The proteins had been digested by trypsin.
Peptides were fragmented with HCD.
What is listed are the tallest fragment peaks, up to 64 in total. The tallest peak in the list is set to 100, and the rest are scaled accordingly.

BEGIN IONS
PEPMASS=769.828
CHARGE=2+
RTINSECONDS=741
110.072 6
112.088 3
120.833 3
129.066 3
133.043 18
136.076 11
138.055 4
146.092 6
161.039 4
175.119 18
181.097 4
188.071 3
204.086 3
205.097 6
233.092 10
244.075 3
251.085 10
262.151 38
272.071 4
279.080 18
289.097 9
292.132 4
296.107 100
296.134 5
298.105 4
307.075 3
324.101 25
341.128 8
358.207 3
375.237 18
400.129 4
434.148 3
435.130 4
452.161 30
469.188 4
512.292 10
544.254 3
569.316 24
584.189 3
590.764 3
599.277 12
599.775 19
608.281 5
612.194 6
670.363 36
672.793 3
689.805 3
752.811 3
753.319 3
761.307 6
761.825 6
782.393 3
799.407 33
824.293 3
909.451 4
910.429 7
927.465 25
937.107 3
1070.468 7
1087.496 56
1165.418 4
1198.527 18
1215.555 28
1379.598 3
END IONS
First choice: C[+57.0215]YQC[+57.0215]QETGHISR (prob. 99%)
Chemical formula: C61H95N21O22S2 | Calculated monoisotopic mass: 1537.6402 Da | Explained intensity: 76% | Measured neutral mass: 1537.641 Da | Stretches of unproven order: C1-Y2
Identified fragments: 175.12 y1 | 262.15 y2 | 375.24 y3 | 512.29 y4 | 569.32 y5 | 670.36 y6 | 799.41 y7 | 927.47 y8 | 1087.50 y9 | 544.25 y9++ | 1215.56 y10 | 608.28 y10++ | 324.10 b2 | 452.16 b3 | 612.19 b4 | 358.21 y3-NH3 | 909.45 y8-H2O | 1070.47 y9-NH3 | 1198.53 y10-NH3 | 599.28 y10-H2O++ | 434.15 b3-H2O | 435.13 b3-NH3 | 133.04 a1 | 296.11 a2 | 289.10 int(QC[+57.0215]) | 292.13 int(YQ) | 296.13 int(TGH) | 110.07 imm. H | 112.09 imm. R-NH3 | 136.08 imm. Y